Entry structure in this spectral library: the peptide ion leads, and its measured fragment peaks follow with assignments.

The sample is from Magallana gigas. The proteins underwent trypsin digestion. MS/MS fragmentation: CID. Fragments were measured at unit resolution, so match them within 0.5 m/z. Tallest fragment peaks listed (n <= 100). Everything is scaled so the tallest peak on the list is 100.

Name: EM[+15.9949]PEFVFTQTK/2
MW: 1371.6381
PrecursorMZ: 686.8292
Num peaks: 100
227.25 6
259.11 8 b2-H2O
277.16 11 b2
374.32 14
376.33 7 y3
477.34 28 y4
485.06 15
486.36 8
500.50 26 y8 2+
524.76 5
548.88 100 y9 2+
549.98 6
557.93 14
562.73 5
565.39 11
568.71 5
572.57 6
579.04 10
580.12 19
591.76 5
594.05 11
604.27 11
605.48 6
610.41 7
614.34 7
620.09 10
622.16 8
623.33 6
624.40 94 y5
627.89 8
628.82 5
629.51 8
631.72 8
632.35 33 b5-H2O
635.66 5
636.62 7
639.37 7
641.16 13
642.50 14
643.41 7
646.00 8
647.04 7
648.25 9
650.22 10 b5
651.29 9
652.39 7
653.49 7
654.38 7
655.14 21
656.22 8
658.48 8
659.51 16
661.71 6
662.50 5
663.60 17
664.66 23
665.52 17
666.59 12
667.63 6
668.59 88
669.55 33
670.59 21
671.60 20
672.30 10
673.04 13
674.28 26
675.23 26
676.23 11
677.12 53
677.92 30
678.58 15
703.36 8
713.55 5
723.33 47 y6
729.19 5
731.13 63
732.41 8
745.61 5
749.29 6 b6
776.92 7
783.08 5
785.86 8
797.68 6
799.99 7
801.07 7
811.61 9
839.15 6
843.30 5
857.66 5
869.72 5
870.51 26 y7
878.35 15 b7-H2O
898.07 6
940.47 9
941.46 6
979.30 5
1011.35 7
1096.58 90 y9
1158.44 21
1159.55 11
Confidence: confident

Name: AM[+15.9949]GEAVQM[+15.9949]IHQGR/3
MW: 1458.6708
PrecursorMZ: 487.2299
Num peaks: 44
138.02 1
155.13 1
201.90 3
219.09 4 b2
227.13 2
242.24 1
260.29 4
305.95 1
360.30 2
377.05 2
379.37 2
401.43 1
405.14 2 b4
434.60 5
442.61 2
443.51 10 y7 2+
445.01 1
448.58 2
452.26 1
454.51 7
456.16 1
458.14 2
460.12 1
461.05 4
463.81 10 y12 3+
465.55 1
466.16 24
468.47 3
469.41 3
470.28 2
475.44 3
476.24 2
477.55 8
478.49 4
493.03 4 y8 2+
497.34 2
528.51 16 y9 2+
584.13 1
589.62 8
593.11 4
612.64 2
621.58 100 y11 2+
622.63 2
706.45 1
Confidence: confident

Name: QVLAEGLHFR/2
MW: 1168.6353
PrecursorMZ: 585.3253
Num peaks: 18
322.28 3 y2
459.37 3 y3
471.99 2
567.28 2
568.14 2
572.56 1
576.45 54 precursor-H2O 2+
577.05 100
578.62 1
629.42 5 y5
630.47 2 y5 isotope
758.45 3 y6
829.54 4 y7
830.48 1
831.30 1
848.48 1
942.53 7 y8
943.64 2 y8 isotope
Confidence: confident

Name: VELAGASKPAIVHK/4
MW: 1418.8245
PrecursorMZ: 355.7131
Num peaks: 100
129.11 5
147.17 3 y1
157.09 5
175.11 5
183.09 3
185.10 10
192.22 3
201.14 22 a2
211.14 4
213.16 3
216.20 2
225.18 2
229.09 28 b2
237.23 2
242.53 2
266.49 7
267.09 50 y2-NH3
268.04 15
277.11 2
284.37 5
285.10 4
293.29 3
294.21 3
295.21 6
296.19 4
297.24 4
298.69 7
299.45 2
309.24 3
310.24 4
311.22 4
312.27 2
313.21 2
314.21 5
317.69 2
319.34 4
320.36 4
323.98 3
325.12 2
326.46 3
327.37 3
328.47 2
331.49 2
332.67 6
333.49 4
334.38 4
335.29 3
337.18 37
338.24 22
339.19 5
340.01 2
342.10 2 b3
343.53 11
345.67 2
346.63 21
347.43 7
348.81 2
349.69 7
360.44 2
383.33 10 y3
384.36 5
388.30 3
389.54 2
392.13 12
398.18 87 y12 3+
399.67 2
400.94 2
424.00 2
425.55 2
427.45 2
429.20 3
431.39 7
432.72 3
435.16 70
440.31 11 y8 2+
441.10 9
442.42 2
445.99 24
453.78 5
462.95 7
470.26 3 b5
475.88 7
476.56 2
483.58 2
484.43 3
489.29 4
494.58 13
495.43 14 y10-H2O 2+
496.22 14
497.31 7
499.44 2
500.44 2
504.55 100 y10 2+
505.68 3
531.05 4
537.44 3
540.08 34 y11 2+
541.31 3
596.41 2
664.51 4
Confidence: confident